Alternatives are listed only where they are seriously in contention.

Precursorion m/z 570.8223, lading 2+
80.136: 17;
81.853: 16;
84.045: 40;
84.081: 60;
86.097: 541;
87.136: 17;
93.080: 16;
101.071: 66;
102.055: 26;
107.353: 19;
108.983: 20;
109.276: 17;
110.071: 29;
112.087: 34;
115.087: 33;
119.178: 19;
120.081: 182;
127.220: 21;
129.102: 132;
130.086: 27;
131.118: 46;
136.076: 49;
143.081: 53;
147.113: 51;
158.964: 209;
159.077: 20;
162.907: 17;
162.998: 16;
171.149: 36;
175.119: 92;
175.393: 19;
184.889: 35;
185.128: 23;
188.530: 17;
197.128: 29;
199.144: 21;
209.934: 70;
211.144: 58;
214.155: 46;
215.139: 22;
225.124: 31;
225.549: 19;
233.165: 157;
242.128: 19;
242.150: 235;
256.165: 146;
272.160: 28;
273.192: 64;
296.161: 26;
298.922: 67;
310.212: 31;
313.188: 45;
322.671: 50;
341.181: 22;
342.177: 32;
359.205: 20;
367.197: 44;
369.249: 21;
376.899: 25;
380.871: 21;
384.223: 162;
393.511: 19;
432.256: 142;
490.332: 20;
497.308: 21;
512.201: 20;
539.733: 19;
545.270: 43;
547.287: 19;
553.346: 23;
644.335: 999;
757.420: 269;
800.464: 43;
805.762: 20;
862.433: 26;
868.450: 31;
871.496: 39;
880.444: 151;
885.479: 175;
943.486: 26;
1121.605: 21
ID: AALQIPDSVAR
Confidence: 99%
Modifications: none
Chemical formula: C49H85N15O16
Theoretical neutral mass: 1139.6299 Da
Error: +0.2 ppm
Matched intensity: 59%
Protein: Luciferase-like monooxygenase family protein (NVIE_015060, A0A060HKE5)
Organism: Nitrososphaera viennensis
Fragment matches:
644.335 → y6
86.097 → immonium L/I
757.420 → y7
242.150 → internal-LQ
885.479 → y8
384.223 → b4
256.165 → b3
432.256 → y4
175.119 → y1
101.071 → immonium Q
211.144 → internal-IP
143.081 → b2
322.671 → y6^2+
214.155 → internal-LQ-28
313.188 → internal-ALQ
367.197 → b4-17
84.045 → immonium Q-17
112.087 → immonium R-17
115.087 → a2
868.450 → y8-17
185.128 → internal-AL
497.308 → b5
547.287 → y5

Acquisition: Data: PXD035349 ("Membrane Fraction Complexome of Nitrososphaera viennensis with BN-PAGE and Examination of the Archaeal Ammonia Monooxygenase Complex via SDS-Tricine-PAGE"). Sampled organism(s): Nitrososphaera viennensis EN76. Membrane fractions were isolated by ultracentrifugation, solubilised with DDM and separated by 3-12% BN-PAGE or 15% SDS-Tricine-PAGE. Gel bands were reduced, alkylated and digested with trypsin, chymotrypsin or GluC, then desalted on C18 StageTips. Analysis by nanoLC-MS/MS on a Q Exactive HF-X with HCD. Conditions of this sample: strain: EN76; material: membrane fraction; medium: freshwater medium with ammonium chloride and pyruvate; setting: continuous bioreactor culture; extract: n-dodecyl-beta-D-maltoside solubilised membrane proteins, gel bands. The proteins had been digested by trypsin. Processing: isotope clusters collapsed and converted to charge 1; other peaks left as measured.